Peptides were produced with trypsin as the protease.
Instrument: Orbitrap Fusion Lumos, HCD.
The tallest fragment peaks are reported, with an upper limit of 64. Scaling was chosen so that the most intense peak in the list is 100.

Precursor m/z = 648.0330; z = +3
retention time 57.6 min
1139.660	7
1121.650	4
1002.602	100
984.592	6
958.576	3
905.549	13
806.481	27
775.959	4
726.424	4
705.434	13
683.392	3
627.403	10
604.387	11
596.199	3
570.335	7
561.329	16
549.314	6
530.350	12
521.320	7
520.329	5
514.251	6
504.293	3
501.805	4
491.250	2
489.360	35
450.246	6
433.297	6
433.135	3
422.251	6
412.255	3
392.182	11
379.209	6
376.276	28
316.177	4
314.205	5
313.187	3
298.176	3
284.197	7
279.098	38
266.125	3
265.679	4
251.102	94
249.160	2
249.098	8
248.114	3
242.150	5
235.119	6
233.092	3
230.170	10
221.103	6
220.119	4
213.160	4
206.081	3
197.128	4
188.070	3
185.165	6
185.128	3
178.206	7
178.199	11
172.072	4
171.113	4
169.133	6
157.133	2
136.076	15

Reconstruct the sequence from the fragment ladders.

At charge 3+, a precursor m/z of 648.0330 gives a neutral mass of 1941.077 Da.

y series, read from the C-terminus, beginning at water plus a proton (19.018):
y1 376.276: +357.258 = K(+229.16)
y2 489.360: +113.084 = L/I
y3 604.387: +115.027 = D
y4 705.434: +101.047 = T
y5 806.481: +101.047 = T
y6 905.549: +99.068 = V
y7 1002.602: +97.053 = P
y8 1139.660: +137.058 = H
Spacing between the final y ion and MH+: 802.42 = an unassigned stretch

b series, N-terminal residue first, counted from a proton (1.007):
b2 279.098: +278.091 = maybe D + Y, or F + M, or M + M(+15.99); order not shown
b3 392.182: +113.084 = L/I
b4 491.250: +99.068 = V

The complement of y 1139.660 lies 312.18 from b 491.250: an unassigned stretch

From these steps alone: (278.091 Da)LV(312.18 Da)HPVTTDLK(+229.16). Read L as L or I.

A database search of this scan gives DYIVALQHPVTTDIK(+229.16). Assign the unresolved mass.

- DY: calculated 278.090, observed 278.091
- ALQ: calculated 312.180, observed 312.18
Total: 1941.077 Da calculated, 1941.077 Da from the precursor.

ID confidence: confident, 99%
Assignments: 136.076: Imm-Y, 157.133: internal AL-CO, 169.133: internal PV-CO, 171.113: internal VA, 185.128: internal AL, 185.165: internal IV-CO, 197.128: internal PV, 213.160: internal IV, 230.170: cleaved tag, 235.119: internal HP, 242.150: internal LQ, 251.102: a(2), 266.125: internal QH, 279.098: b(2), 284.197: internal IVA, 298.176: internal PVT, 313.187: internal ALQ, 376.276: y(1), 379.209: internal LQH, 392.182: b(3), 412.255: internal VALQ, 450.246: internal ALQH, 489.360: y(2), 491.250: b(4), 501.805: y(7)^2+, 514.251: internal PVTTD, 561.329: y(8)-H2O^2+, 570.335: y(8)^2+, 604.387: y(3), 705.434: y(4), 726.424: y(11)^2+, 775.959: y(12)^2+, 806.481: y(5), 905.549: y(6), 984.592: y(7)-H2O, 1002.602: y(7), 1121.650: y(8)-H2O, 1139.660: y(8)